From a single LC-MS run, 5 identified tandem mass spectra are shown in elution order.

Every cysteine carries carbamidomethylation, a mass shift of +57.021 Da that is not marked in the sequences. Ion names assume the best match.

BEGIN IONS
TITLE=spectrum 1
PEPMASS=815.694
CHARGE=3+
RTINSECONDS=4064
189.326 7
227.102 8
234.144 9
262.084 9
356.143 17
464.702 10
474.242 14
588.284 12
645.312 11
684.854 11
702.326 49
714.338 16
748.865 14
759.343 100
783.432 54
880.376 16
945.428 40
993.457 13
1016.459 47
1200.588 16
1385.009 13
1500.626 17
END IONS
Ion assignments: y6 474.242 | y8 +GG 588.284 | y9 +G 645.312 | y10 +G 702.326 | y11 +G 759.343 | y12 +W 945.428 | b6 714.338 | b10 1016.459 | b14 1500.626 | y12-NH3++ 464.702 | int PE 227.102 | int PEE 356.143
Interpretation: ERAEEVTGGSPEEEWGGGGGGGGGAR, probability 90%
Theoretical neutral mass: 2444.0589 Da | Intensity explained: 68% | Bonds covered: 8 of 25 | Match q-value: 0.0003 | Neutral mass: 2444.060 Da

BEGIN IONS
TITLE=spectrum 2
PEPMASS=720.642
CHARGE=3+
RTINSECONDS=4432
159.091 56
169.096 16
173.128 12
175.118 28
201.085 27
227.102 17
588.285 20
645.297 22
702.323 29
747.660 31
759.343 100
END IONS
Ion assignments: y1 +R 175.118 | y8 588.285 | y9 +G 645.297 | y10 +G 702.323 | y11 +G 759.343 | b2 +AE 201.085 | int PE 227.102 | Imm-W 159.091
Interpretation: AEEVTGGSPEEEWGGGGGGGGGAR, probability 90%
Theoretical neutral mass: 2158.9152 Da | Intensity explained: 84% | Bonds covered: 6 of 23 | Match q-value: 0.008 | Neutral mass: 2158.904 Da

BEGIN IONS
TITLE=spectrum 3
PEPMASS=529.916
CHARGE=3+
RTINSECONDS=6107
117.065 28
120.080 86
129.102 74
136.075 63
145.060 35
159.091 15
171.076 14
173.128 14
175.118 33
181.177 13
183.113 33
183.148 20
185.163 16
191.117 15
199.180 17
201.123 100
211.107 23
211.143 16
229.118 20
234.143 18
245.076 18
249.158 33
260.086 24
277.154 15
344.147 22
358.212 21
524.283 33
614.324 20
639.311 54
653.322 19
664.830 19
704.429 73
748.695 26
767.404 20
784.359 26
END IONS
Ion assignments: y1 +R 175.118 | y4 +YVS 524.283 | y5 +D 639.311 | y6 +K 767.404 | y11++ 664.830 | b2 +SG 145.060 | b3 +D 260.086 | a2 117.065 | Imm-Y 136.075
Interpretation: SGDEMTSLKDYVSR, probability 90%
Theoretical neutral mass: 1586.7246 Da | Intensity explained: 29% | Bonds covered: 6 of 13 | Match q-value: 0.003 | Neutral mass: 1586.726 Da

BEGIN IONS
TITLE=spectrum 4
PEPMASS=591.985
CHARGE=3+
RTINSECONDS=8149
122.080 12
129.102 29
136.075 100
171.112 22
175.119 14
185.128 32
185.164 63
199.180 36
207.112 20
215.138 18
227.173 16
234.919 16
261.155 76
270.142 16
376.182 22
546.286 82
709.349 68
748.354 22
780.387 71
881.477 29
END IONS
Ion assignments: y2 +NK 261.155 | y3 +D 376.182 | y5 +GL 546.286 | y6 +Y 709.349 | y7 +A 780.387 | b2 +II 227.173 | b9 881.477 | y1-H2O 129.102 | a2 199.180 | int GL 171.112 | int AI 185.128 | int PTA 270.142 | Imm-Y 136.075
Interpretation: IINEPTAAAIAYGLDNK, probability 90%
Theoretical neutral mass: 1772.9309 Da | Intensity explained: 78% | Bonds covered: 7 of 16 | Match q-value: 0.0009 | Neutral mass: 1772.933 Da

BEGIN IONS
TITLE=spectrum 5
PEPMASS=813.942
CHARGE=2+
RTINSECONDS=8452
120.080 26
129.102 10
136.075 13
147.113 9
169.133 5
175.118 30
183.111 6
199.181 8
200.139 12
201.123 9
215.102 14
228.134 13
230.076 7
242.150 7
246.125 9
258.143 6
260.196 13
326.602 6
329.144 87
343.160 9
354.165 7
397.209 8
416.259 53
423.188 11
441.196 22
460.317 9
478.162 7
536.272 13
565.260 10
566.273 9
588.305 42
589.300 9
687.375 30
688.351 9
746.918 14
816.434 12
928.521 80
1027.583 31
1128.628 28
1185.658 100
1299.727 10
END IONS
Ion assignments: y1 +R 175.118 | y4 +GIA 416.259 | y6 +GD 588.305 | y7 +V 687.375 | y9 +LQ 928.521 | y10 +V 1027.583 | y11 +T 1128.628 | y12 +G 1185.658 | b2 +VD 215.102 | b3 +N 329.144 | int TV-H2O 183.111 | int NI-CO 200.139 | int TV 201.123 | int NI 228.134 | int DN 230.076 | int LQ 242.150 | int GTV 258.143 | int DNI 343.160
Interpretation: VDNIGTVLQVGDGIAR, probability 99%
Theoretical neutral mass: 1625.8737 Da | Intensity explained: 69% | Bonds covered: 10 of 15 | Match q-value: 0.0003 | Neutral mass: 1625.869 Da

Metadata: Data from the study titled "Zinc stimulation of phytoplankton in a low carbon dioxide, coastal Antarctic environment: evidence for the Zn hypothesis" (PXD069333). Shipboard incubation experiments with natural coastal Antarctic phytoplankton communities tested whether zinc, iron and vitamin B12 limit growth. Seawater was amended with iron, zinc, B12, combinations, or the iron chelator desferrioxamine B, and the biomass was analysed by metaproteomics to detect zinc and iron stress proteins. Recorded for this sample: organism: marine phytoplankton community (marine metagenome); material: seawater particulate biomass on GFF filter; setting: coastal Antarctic surface ocean, shipboard incubation; treatment: iron + zinc. Cleavage enzyme: trypsin. The measurements were made on Orbitrap Fusion.